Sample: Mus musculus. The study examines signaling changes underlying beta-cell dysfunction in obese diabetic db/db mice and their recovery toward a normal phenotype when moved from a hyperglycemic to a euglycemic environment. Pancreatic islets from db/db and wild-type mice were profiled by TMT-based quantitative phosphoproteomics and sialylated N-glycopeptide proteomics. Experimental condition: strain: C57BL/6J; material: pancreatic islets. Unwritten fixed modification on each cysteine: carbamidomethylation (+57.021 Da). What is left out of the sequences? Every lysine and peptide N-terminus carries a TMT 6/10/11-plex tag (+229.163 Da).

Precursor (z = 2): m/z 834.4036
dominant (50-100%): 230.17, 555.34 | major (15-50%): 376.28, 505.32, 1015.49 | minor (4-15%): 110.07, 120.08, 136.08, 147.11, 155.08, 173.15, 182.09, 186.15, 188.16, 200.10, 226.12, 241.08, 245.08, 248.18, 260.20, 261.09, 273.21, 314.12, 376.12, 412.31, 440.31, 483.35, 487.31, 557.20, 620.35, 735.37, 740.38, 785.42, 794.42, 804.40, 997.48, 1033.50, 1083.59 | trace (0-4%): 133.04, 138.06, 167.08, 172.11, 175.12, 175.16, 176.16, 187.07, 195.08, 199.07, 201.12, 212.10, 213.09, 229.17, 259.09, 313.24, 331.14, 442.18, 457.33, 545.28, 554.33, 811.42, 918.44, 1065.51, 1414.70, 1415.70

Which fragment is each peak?
376.28  y1
505.32  y2
620.35  y3
735.37  y4
440.31  b2
555.34  b3
487.31  y2-H2O
804.40  y5-H3PO4
918.44  y6-H3PO4
1015.49  y7-H3PO4
1065.51  b8-H3PO4
412.31  a2
785.42  parent-H3PO4(2+)
212.10  internal-PN
213.09  internal-DP
245.08  internal-DE
230.17  whole tag

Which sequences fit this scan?
#1 PLDPNS[Phospho]DDEK - firm, 99%

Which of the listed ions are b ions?
b2 and b3.